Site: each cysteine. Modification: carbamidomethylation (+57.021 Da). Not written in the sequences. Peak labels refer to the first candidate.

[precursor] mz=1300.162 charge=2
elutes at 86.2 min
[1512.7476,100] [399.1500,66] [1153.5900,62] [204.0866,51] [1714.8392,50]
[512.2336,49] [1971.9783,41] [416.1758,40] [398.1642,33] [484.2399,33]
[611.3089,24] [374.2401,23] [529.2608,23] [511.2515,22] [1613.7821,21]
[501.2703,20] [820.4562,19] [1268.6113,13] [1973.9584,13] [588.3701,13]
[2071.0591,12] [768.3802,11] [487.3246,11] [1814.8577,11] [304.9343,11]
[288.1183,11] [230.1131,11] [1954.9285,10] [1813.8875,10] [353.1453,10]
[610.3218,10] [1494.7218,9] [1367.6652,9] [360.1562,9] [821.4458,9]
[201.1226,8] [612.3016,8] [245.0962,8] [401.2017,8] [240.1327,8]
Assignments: y3 +NLK = 374.2401; y4 +L = 487.3246; y5 +T = 588.3701; y7 +TM = 820.4562; y10 +GFE = 1153.5900; y11 +D = 1268.6113; y13 +PF = 1512.7476; y14 +T = 1613.7821; y15 +T = 1714.8392; y16 +V = 1813.8875; y18 +GT = 1971.9783; y19 +V = 2071.0591; b2 +QT = 230.1131; b4 +AD = 416.1758; b5 +I = 529.2608; y13-H2O = 1494.7218; y18-NH3 = 1954.9285; b4-H2O = 398.1642; b4-NH3 = 399.1500; b5-H2O = 511.2515; b5-NH3 = 512.2336; b6-H2O = 610.3218; b6-NH3 = 611.3089; b8-H2O = 768.3802; int(TV) = 201.1226; int(TAD) = 288.1183; int(PFD) = 360.1562; int(TADI) = 401.2017
Best hit: QTADIVGTVTTPFDGFETMTLNLK (90%)
PTMs: none
Theoretical neutral mass: 2598.2887 Da
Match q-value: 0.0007
Organism: Dreissena polymorpha
Measured neutral mass: 2598.309 Da
Order not shown by the fragments: Q1-T2, A3-D4, G7-T8, P12-F13, G15-E17, T18-M19, N22-K24

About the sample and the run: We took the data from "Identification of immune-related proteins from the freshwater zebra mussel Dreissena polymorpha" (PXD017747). Sample origin: Dreissena polymorpha. Protease for the digest: trypsin. The measurements were made on Q Exactive HF.